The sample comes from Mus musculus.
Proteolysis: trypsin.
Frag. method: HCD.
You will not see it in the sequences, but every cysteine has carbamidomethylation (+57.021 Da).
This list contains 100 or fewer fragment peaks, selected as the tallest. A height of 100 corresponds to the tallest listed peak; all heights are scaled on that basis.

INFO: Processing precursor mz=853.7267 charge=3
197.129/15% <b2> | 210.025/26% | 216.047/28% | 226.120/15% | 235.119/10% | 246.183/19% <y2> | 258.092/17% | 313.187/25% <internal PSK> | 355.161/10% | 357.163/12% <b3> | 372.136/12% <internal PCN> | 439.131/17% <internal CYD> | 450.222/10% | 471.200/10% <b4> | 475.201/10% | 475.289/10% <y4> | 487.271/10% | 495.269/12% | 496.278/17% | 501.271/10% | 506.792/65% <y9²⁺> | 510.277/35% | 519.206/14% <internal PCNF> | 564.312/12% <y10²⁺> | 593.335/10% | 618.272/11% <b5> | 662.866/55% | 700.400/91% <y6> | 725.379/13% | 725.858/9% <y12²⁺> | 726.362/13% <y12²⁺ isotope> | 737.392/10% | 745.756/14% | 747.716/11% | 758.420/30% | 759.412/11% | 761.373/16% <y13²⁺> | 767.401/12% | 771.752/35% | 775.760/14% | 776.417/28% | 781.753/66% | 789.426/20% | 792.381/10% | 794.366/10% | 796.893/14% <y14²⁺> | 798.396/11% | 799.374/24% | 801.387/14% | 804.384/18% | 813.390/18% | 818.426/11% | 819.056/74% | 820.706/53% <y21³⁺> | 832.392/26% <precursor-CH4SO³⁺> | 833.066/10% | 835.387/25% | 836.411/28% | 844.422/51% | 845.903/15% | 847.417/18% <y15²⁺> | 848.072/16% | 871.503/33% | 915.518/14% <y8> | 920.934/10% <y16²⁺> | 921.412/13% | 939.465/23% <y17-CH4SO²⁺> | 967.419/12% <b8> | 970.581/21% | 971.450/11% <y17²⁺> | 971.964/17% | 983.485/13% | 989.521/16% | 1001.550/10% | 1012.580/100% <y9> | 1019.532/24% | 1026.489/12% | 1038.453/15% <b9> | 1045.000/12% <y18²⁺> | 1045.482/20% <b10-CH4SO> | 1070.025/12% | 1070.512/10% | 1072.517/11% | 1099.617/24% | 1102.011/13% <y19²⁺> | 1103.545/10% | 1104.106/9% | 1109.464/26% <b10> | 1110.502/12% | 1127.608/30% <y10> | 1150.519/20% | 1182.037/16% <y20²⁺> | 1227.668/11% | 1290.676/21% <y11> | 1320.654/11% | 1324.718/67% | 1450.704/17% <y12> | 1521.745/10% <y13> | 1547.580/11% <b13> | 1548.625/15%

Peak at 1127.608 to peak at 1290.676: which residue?
The spacing of 163.068 matches tyrosine (Y), whose residue mass is 163.063.

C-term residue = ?
Lysine, written K.

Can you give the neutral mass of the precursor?
2558.158 Da, calculated as (m/z − 1.00728) × 3.

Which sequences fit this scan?
- VPCNFTM(ox)TAACYDPSKPQTQVK - confident, 99%